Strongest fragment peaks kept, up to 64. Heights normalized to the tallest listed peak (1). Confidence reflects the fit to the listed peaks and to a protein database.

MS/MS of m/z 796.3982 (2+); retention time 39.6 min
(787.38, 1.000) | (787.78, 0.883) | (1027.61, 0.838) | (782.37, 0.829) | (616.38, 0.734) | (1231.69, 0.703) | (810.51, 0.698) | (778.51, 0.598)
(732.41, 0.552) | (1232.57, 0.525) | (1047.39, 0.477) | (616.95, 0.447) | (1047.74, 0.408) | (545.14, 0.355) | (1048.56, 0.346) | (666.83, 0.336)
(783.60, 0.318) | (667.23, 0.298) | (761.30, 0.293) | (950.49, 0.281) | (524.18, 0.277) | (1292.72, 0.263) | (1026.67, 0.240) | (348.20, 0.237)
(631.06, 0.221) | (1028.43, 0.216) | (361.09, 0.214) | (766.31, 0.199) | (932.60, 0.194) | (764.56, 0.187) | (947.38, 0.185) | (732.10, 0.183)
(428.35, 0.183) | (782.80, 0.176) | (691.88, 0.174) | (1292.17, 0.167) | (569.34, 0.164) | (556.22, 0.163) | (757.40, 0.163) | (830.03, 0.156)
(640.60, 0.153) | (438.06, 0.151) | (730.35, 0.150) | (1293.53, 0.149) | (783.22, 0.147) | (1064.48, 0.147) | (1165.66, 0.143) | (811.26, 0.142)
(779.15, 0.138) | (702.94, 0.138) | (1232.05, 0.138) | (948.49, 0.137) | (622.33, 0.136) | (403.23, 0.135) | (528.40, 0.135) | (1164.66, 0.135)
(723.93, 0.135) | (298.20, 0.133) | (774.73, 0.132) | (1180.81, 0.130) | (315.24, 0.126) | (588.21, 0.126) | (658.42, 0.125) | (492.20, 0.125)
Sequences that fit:
1) STATPSPPAPEQKPSP (very high, 99%)
Mods: none
Molecular formula: C69H110N18O25
Calculated mass: 1590.7890 Da
Precursor mass error: -4.5 ppm
Explained intensity: 37%
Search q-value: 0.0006
Source protein: Uncharacterized protein (AB1Y20_018452, A0AB34JND3)
Position in protein: 294-309
Organism: Prymnesium parvum
Residues whose order the peaks leave open: S1-A3, P5-S6, P8-A9, P10-E11, P14-P16
Marked peaks: 361.09 (b(4)), 428.35 (y(4)), 545.14 (b(6)), 556.22 (y(5)), 616.38 (y(12)^2+), 666.83 (y(13)^2+), 782.37 (y(7)), 787.38 (precursor-18^2+), 810.51 (b(9)), 932.60 (y(9)-18), 950.49 (y(9)), 1047.39 (y(10)), 1164.66 (b(12)), 1231.69 (y(12)), 1292.72 (b(13)), 1293.53 (b(13) 13C)

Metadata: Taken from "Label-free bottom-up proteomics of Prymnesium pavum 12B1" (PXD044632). The material is from Prymnesium parvum. Lyophilized cells lysed in urea/SDS buffer, sonicated, reduced (DTT), alkylated (IAA), trypsin digested; nanoLC C18 (150 mm) 183-min gradient, Orbitrap Fusion positive mode, data-dependent HCD with ion-trap MS2. The sample: strain: 12B1; material: lyophilized cell pellet; extract: tryptic peptides (urea/SDS lysate). Protease used: trypsin. The measurements used Orbitrap Fusion as the mass spectrometer and CID for fragmentation. Fragment m/z values are accurate only to about 0.5.